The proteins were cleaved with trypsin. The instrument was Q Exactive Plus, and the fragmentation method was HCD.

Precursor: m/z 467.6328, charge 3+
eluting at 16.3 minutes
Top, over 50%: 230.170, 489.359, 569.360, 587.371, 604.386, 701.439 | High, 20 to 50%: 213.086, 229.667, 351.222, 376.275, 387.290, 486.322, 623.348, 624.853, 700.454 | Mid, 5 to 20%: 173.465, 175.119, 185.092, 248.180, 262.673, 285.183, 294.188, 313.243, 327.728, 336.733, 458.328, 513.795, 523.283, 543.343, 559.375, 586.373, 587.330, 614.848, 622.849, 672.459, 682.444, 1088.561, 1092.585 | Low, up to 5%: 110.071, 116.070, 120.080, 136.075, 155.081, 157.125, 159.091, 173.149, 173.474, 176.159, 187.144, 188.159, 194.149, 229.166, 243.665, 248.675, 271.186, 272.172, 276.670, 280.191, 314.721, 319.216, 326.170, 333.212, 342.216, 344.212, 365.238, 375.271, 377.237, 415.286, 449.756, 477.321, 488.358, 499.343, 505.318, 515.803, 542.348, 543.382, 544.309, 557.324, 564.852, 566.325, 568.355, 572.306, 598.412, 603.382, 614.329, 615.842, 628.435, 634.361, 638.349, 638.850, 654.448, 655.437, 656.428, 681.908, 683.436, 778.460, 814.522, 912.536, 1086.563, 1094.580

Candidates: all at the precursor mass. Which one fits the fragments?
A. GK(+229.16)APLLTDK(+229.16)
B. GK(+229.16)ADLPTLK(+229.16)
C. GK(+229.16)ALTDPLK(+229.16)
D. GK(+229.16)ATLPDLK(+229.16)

D fits best. Matches among the b and y ions: 4 for A, 6 for B, 9 for C and 13 for D.

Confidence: 99%
Identified fragments: 185.092 = PD-CO internal, 213.086 = PD internal, 230.170 = cleaved tag, 243.665 = b3²⁺, 285.183 = b4-H2O²⁺, 294.188 = b4²⁺, 326.170 = LPD internal, 342.216 = b5-NH3²⁺, 351.222 = y4²⁺, 376.275 = y1, 387.290 = a2, 415.286 = b2, 458.328 = a3, 486.322 = b3, 489.359 = y2, 559.375 = a4, 569.360 = b4-H2O, 586.373 = y3-H2O, 587.371 = b4, 604.386 = y3, 672.459 = a5, 682.444 = b5-H2O, 700.454 = b5, 701.439 = y4, 814.522 = y5, 912.536 = b7